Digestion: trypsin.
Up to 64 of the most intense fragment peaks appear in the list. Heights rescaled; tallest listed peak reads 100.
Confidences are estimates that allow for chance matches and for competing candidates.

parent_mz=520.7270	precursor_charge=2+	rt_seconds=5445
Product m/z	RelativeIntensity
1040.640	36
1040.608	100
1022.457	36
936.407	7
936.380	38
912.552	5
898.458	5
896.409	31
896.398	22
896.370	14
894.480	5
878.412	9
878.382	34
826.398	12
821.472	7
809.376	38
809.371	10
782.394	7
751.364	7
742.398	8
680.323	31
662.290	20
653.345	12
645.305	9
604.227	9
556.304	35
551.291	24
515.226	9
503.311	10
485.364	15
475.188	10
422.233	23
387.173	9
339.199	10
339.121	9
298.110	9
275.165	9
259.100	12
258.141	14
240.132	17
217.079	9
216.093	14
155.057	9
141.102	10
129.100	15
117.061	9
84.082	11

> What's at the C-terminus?
Lysine, K.

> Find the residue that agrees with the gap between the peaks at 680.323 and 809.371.
The gap comes to 129.048. The residue that fits is glutamate (E), residue mass 129.043.

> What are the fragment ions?
422.233 -> y3, 551.291 -> y4, 680.323 -> y5, 809.371 -> y6, 896.398 -> y7, 258.141 -> y2-NH3, 878.382 -> y7-H2O, 84.082 -> immonium K-NH3

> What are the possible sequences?
GSSEEEFQK
Estimated confidence: 0.99

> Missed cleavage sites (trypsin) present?
Count: 0.

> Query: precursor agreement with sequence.
-6.1 ppm, based on a calculated m/z of 520.7302.

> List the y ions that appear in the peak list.
y3, y4, y5, y6 and y7.